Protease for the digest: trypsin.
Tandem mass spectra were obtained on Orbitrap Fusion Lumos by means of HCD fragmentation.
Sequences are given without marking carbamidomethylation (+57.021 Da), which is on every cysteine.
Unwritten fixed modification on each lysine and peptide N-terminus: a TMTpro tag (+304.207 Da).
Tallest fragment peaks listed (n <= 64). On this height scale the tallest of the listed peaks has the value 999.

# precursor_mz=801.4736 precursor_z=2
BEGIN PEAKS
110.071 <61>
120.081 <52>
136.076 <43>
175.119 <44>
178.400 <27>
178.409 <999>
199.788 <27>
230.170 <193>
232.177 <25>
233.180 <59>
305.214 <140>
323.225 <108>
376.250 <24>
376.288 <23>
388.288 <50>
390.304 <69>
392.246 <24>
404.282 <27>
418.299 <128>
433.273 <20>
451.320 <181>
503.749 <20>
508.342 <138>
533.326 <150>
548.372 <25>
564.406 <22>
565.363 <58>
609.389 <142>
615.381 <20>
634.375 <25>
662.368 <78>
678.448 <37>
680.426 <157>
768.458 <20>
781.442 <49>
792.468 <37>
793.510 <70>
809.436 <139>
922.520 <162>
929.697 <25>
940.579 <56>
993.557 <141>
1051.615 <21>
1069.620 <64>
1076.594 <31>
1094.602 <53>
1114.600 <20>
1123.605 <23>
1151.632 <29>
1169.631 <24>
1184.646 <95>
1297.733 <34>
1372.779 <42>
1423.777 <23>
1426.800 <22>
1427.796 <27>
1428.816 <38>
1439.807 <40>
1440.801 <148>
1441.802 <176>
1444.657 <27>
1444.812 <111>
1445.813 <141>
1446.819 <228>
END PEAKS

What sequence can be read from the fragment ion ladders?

The precursor ion (m/z 801.4736, charge 2+) has a neutral mass of 1600.933 Da.

y ions read from the C-terminal end; the starting point is water plus a proton (19.018):
y1 451.320: +432.302 = K(+304.21)
y2 508.342: +57.022 = G
y3 609.389: +101.047 = T
y4 680.426: +71.037 = A
y5 793.510: +113.084 = L/I
y6 940.579: +147.069 = F
y7 1069.620: +129.041 = E
y8 1184.646: +115.026 = D
Last y ion to whole peptide (MH+): 417.29 = L/I with the terminal +304.21

With a proton (1.007) as the starting point, the b ladder from the N-terminus reads:
b1 418.299: +417.292 = L/I with the terminal +304.21
b2 533.326: +115.027 = D
b3 662.368: +129.042 = E
b4 809.436: +147.068 = F
b5 922.520: +113.084 = L/I
b6 993.557: +71.037 = A
b7 1094.602: +101.045 = T
b8 1151.632: +57.030 = G
From the end of the b ladder to the whole peptide (MH+, less water): 432.30 = K(+304.21)

It matches IDEFLATGK, which is 1600.932 Da by calculation. Telling L from I takes more than these masses.

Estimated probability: 0.99
Peaks accounted for:
120.081	Imm-F
305.214	intact tag
390.304	a1
418.299	b1
451.320	y1
508.342	y2
533.326	b2
609.389	y3
634.375	a3
662.368	b3
680.426	y4
781.442	a4
792.468	precursor-H2O²⁺
793.510	y5
809.436	b4
922.520	b5
940.579	y6
993.557	b6
1051.615	y7-H2O
1069.620	y7
1076.594	b7-H2O
1094.602	b7
1151.632	b8
1184.646	y8